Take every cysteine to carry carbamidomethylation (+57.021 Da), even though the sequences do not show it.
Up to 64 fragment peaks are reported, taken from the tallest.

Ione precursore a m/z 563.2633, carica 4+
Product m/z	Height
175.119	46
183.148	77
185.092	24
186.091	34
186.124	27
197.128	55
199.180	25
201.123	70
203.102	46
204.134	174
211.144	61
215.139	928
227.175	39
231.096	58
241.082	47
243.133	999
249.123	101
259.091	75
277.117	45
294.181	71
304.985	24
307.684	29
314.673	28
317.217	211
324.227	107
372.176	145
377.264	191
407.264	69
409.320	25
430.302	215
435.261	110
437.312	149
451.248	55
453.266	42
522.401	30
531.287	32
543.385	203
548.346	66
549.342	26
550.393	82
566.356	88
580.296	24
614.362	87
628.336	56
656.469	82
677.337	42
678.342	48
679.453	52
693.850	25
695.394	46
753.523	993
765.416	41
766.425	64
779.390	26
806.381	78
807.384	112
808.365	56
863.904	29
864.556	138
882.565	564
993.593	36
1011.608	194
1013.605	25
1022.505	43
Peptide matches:
1. FETEENNGVAHFLEHMAFK	highly likely, 90%
Mods: none
Molecular formula: C101H144N26O31S
Precursor mass error: +1.3 ppm
Share of listed intensity explained: 4%
Cleavages seen: 5 of 18
Precursor neutral mass: 2249.024 Da
Ion assignments: 249.123 a(2) | 277.117 b(2) | 294.181 y(2) | 580.296 y(9)(2+) | 693.850 y(12)(2+) | 863.904 y(15)-17(2+) | 1022.505 y(8)
Apparently also in the isolation window: LEEPILLLGK (2+, m/z 562.85): 204.134 y(2) | 243.133 b(2) | 317.217 y(3) | 372.176 b(3) | 430.302 y(4) | 543.385 y(5) | 656.469 y(6) | 695.394 b(6) | 753.523 y(7) | 882.565 y(8) | 1011.608 y(9)

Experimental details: The digest was prepared with trypsin. Fragmentation by HCD; spectra measured on Q Exactive HF-X.